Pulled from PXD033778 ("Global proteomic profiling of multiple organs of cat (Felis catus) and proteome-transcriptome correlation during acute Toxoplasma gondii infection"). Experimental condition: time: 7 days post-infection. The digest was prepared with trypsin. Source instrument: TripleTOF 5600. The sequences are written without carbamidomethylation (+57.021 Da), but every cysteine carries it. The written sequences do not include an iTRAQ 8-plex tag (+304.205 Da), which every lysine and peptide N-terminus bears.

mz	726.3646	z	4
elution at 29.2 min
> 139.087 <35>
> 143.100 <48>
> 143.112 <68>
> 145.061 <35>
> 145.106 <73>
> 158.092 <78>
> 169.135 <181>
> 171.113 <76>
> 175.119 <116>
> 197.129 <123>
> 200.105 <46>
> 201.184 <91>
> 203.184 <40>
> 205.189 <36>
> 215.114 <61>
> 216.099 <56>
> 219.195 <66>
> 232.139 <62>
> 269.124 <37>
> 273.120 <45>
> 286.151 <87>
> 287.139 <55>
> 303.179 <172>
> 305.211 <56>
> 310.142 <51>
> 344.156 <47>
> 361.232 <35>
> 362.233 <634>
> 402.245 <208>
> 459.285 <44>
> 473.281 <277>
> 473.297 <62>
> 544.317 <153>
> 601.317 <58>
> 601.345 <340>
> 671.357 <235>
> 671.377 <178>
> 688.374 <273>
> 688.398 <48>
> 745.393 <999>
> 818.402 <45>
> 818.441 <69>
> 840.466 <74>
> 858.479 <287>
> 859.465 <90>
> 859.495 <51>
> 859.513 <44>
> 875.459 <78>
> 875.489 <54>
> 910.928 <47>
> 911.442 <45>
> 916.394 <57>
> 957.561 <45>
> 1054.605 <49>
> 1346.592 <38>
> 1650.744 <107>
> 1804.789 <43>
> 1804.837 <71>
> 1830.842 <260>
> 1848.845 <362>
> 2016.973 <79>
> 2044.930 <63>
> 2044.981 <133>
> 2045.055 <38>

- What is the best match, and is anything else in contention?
  GPPDFSSDEEREPTPVLGSGAAVAGR (secure)

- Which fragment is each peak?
  internal GS: 145.061
y1-NH3+: 158.092
internal PV-CO: 169.135
internal LG: 171.113
y1+: 175.119
internal PV: 197.129
y2-NH3+: 215.114
internal SGA: 216.099
y2+: 232.139
internal GSGA: 273.120
y3-NH3+: 286.151
y3+: 303.179
cleaved tag: 305.211
b1+: 362.233
y4+: 402.245
b2+: 459.285
y5+: 473.281
y6+: 544.317
y7+: 601.345
b4+: 671.357
y8+: 688.374
y9+: 745.393
b5+: 818.441
y10-H2O+: 840.466
y10+: 858.479
y11+: 957.561
y12+: 1054.605
b12+: 1650.744
b14-H2O+: 1830.842
b14+: 1848.845
a16+: 2016.973
b16+: 2044.981

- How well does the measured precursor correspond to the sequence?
  Calculated m/z: 726.3676; error: -4.1 ppm.

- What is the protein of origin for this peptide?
  Thymopoietin (TMPO, A0ABI7Z603), residues 61 to 86.

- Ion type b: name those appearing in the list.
  b1, b2, b4, b5, b12, b14 and b16.